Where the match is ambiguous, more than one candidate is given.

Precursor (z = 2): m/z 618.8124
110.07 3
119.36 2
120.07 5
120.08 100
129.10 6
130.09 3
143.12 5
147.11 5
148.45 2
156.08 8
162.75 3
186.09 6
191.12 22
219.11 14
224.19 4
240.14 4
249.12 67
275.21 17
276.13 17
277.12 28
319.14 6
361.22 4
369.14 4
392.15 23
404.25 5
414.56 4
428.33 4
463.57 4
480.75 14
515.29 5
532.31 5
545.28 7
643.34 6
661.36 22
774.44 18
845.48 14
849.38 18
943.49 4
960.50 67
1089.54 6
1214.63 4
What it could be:
#1 FEDALEQEKK | firm
Modifications: none | Elemental formula: C54H85N13O20 | Theoretical neutral mass: 1235.6034 Da | Error: +5.5 ppm | Matched intensity: 73% | Bonds covered: 9 of 9 | Order taken from the database: none
Ions assigned:
* 120.08 = imm F
* 129.10 = y1-H2O
* 130.09 = y1-NH3
* 147.11 = y1
* 249.12 = a2
* 275.21 = y2
* 277.12 = b2
* 392.15 = b3
* 404.25 = y3
* 480.75 = y8(2+)
* 532.31 = y4
* 545.28 = y9(2+)
* 643.34 = y5-H2O
* 661.36 = y5
* 774.44 = y6
* 845.48 = y7
* 960.50 = y8
* 1089.54 = y9

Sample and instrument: This sample is of Homo sapiens origin. Fragmentation was carried out by HCD.